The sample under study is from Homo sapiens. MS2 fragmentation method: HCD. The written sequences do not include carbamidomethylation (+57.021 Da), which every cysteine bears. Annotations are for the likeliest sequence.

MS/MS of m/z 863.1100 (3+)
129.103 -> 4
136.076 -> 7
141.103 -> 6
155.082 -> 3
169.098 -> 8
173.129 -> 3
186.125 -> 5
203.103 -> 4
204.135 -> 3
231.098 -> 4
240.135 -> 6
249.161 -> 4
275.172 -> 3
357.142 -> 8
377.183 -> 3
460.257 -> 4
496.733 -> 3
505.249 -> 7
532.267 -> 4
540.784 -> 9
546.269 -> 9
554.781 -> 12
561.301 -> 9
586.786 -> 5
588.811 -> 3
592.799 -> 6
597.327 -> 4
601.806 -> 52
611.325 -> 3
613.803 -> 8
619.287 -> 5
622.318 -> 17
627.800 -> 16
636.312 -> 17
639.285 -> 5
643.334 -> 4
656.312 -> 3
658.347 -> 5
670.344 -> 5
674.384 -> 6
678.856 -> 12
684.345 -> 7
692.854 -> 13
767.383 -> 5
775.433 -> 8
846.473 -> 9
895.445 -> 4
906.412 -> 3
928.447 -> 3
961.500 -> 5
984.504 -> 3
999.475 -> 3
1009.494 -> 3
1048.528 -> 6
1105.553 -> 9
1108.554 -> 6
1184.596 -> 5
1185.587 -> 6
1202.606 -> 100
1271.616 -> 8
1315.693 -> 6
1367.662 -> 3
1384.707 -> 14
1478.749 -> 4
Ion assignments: 129.103 y1-H2O | 136.076 imm. Y | 155.082 internal PG | 186.125 y2-H2O | 204.135 y2 | 275.172 y3 | 357.142 internal PGSN[Deamidated] | 377.183 internal NVY | 460.257 y5 | 546.269 b9-H2O 2+ | 561.301 y6 | 592.799 y13-H2O 2+ | 601.806 y13 2+ | 627.800 b10-H2O 2+ | 658.347 y14 2+ | 674.384 y7 | 684.345 b11-H2O 2+ | 775.433 y8 | 846.473 y9 | 961.500 y10 | 1048.528 y11 | 1105.553 y12 | 1184.596 y13-H2O | 1185.587 y13-NH3 | 1202.606 y13 | 1315.693 y14 | 1478.749 y15
Matches:
  HVPDYRQNVYIPGSN[Deamidated]ATLTNAAGK (90%)
Calculated mass: 2586.2827 Da
Mass error: +9.9 ppm
Bonds covered: 13 of 23
Precursor neutral mass: 2586.308 Da
Residues the ladder does not order: H1-V9, N20-A21, G23-K24